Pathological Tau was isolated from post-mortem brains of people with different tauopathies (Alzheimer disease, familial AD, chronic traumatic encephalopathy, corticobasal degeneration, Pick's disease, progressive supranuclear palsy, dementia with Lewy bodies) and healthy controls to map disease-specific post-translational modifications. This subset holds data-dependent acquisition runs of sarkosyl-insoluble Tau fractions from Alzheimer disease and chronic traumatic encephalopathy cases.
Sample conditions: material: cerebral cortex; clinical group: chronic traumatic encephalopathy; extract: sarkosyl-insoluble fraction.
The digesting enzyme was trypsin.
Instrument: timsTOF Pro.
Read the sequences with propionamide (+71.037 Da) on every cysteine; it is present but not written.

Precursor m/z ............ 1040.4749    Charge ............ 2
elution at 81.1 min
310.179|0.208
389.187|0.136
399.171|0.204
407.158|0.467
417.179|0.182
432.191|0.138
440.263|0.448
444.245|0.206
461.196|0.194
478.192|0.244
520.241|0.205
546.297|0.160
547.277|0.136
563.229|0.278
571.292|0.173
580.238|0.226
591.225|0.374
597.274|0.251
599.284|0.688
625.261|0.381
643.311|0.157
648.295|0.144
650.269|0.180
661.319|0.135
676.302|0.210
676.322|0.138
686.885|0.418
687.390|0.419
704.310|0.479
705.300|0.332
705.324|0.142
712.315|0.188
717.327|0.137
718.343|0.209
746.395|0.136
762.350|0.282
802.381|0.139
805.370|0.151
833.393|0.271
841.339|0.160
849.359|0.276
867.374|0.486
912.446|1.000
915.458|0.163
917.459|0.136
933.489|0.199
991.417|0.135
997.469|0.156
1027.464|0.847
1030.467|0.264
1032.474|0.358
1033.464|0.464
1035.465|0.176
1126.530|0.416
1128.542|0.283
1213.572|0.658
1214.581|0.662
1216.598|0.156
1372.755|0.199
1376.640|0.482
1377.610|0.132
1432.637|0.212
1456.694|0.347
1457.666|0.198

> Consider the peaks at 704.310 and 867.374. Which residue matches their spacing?
Here the gap is 163.064, a match for tyrosine (Y) with its residue mass of 163.063.

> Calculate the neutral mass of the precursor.
Evaluating 2 × (m/z − 1.00728) gives 2078.935 Da.

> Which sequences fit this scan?
* WTECLYSVDPATFDAYK, probability 99%

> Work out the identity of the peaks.
310.18 is y2; 389.19 is a3; 399.17 is b3-H2O; 417.18 is b3; 563.23 is a4; 591.23 is b4; 643.31 is y5; 704.31 is b5; 849.36 is b6-H2O; 867.37 is b6; 912.45 is y8; 1035.47 is b8-H2O; 1213.57 is y11; 1214.58 is y11+i; 1376.64 is y12

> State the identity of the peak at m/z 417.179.
At m/z 417.179: b3, corresponding to the first 3 residues (WTE), charge 1+.